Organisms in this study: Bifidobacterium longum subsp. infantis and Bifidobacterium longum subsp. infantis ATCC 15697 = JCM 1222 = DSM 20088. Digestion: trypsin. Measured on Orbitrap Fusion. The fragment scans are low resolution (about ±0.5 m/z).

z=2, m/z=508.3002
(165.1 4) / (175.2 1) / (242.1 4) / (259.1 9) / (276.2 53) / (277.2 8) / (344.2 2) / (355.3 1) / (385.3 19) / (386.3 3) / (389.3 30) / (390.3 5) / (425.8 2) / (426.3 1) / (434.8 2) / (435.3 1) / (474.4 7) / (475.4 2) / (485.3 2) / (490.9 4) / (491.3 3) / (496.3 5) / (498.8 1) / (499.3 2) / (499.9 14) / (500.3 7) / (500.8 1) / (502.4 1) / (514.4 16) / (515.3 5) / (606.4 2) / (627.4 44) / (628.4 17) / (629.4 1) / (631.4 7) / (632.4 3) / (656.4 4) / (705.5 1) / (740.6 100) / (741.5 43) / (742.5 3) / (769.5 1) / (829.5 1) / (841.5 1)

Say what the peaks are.
y3 +PLR = 385.3, y4 +E = 514.4, y5 +I = 627.4, y6 +L = 740.6, b2 +FQ = 276.2, b3 +L = 389.3, b4 +I = 502.4, b5 +E = 631.4, b7 +PL = 841.5, y4-H2O = 496.3, b2-NH3 = 259.1, a4 = 474.4, y3 iso1 = 386.3, b3 iso1 = 390.3, y4 iso1 = 515.3, y5 iso1 = 628.4, b5 iso1 = 632.4, y6 iso1 = 741.5

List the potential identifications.
1. FQLIEPLR (99%)

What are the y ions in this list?
y3, y4, y5 and y6.

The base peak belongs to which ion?
The peak at m/z 740.6 is assigned to y6, which represents the last 6 residues (LIEPLR), charge 1+.